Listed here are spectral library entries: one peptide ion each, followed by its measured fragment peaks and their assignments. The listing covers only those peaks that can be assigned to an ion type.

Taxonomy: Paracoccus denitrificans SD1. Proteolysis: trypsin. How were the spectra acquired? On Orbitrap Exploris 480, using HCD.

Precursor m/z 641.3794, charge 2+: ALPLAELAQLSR
102.055 3 imm. E
157.134 33 a2
175.119 11 y1
183.149 74 int LP-28
185.128 14 b2
201.086 1 int AE
211.144 52 int LP
262.151 9 y2
282.181 35 b3
314.172 5 int LAE
367.271 1 a4
375.235 8 y3
385.211 1 int AELA
395.265 2 b4
411.223 18 int PLAE
438.304 1 a5
466.303 1 b5
503.292 11 y4
524.310 8 int PLAEL
540.810 4 y10-17(2+)
549.319 76 y10(2+)
567.348 1 a6
574.331 36 y5
595.342 7 b6
687.413 31 y6
816.457 39 y7
869.475 1 y8-18
870.464 1 y8-17
887.494 100 y8
1000.577 31 y9
1097.631 34 y10
Probability: 99%

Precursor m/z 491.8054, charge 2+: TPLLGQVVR
70.066 50 imm. P
72.082 8 imm. V
74.061 10 a1
84.045 4 imm. Q-17
86.097 65 imm. L/I
158.092 2 y1-17
171.113 41 a2
175.119 17 y1
181.097 6 b2-18
183.149 39 int PL-28
199.108 37 b2
199.181 11 int LL-28
211.144 33 int PL
227.176 4 int LL
274.187 3 y2
285.156 2 int GQV
294.181 10 b3-18
299.172 1 int LGQ
312.192 35 b3
324.228 6 int PLL
356.230 1 y3-17
373.256 4 y3
392.756 3 y7(2+)
397.281 5 a4
407.266 3 b4-18
425.275 7 b4
441.282 45 y8(2+)
482.801 8 p-18(2+)
501.314 9 y4
541.311 1 y5-17
558.336 100 y5
654.393 2 y6-17
671.419 100 y6
709.419 1 b7
784.503 58 y7
881.558 10 y8
Probability: 99%

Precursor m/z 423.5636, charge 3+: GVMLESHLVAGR
102.055 2 imm. E
104.053 38 imm. M
110.072 8 imm. H
129.102 100 a2
157.097 20 b2
171.113 2 int VA
175.119 6 y1
185.165 3 int LV-28
197.103 2 int SH-28
213.160 2 int LV
215.139 6 int LE-28
217.137 34 int ML-28
225.098 7 int SH
232.140 5 y2
243.136 4 int LE
245.132 11 int ML
251.150 2 int HL
286.150 2 y3-17
288.136 3 b3
303.178 12 y3
326.698 17 y6(2+)
336.130 3 int ESH-18
338.182 2 int SHL
354.140 2 int ESH
361.209 2 y7-18(2+)
370.214 18 y7(2+)
374.176 3 int MLE
402.246 24 y4
425.730 11 y8-18(2+)
434.735 14 y8(2+)
467.225 3 int LESH
482.272 2 y9-18(2+)
491.277 30 y9(2+)
515.330 25 y5
548.286 2 y10-17(2+)
556.798 22 y10(2+)
652.389 10 y6
739.420 19 y7
850.450 2 y8-18
868.462 18 y8
981.544 3 y9
Probability: 99%

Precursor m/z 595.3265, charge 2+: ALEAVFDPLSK
84.045 9 imm. E-18
84.081 7 imm. K-17
86.097 79 imm. L/I
102.055 12 imm. E
120.081 33 imm. F
129.102 14 y1-18
130.087 3 y1-17
143.118 5 int AV-28
147.113 8 y1
157.134 100 a2
171.113 5 int AV
173.092 3 int EA-28
183.077 3 int EA-18
183.113 2 int LS-18
183.149 6 int PL-28
185.128 76 b2
201.087 12 int EA
201.123 3 int LS
211.144 3 int PL
215.139 7 int LE-28
234.145 16 y2
243.134 7 int LE
298.175 6 int PLS
314.171 28 b3
385.208 18 b4
426.272 2 y4-18
444.281 79 y4
559.308 18 y5
706.377 41 y6
876.483 31 y8
1005.527 26 y9
Probability: 99%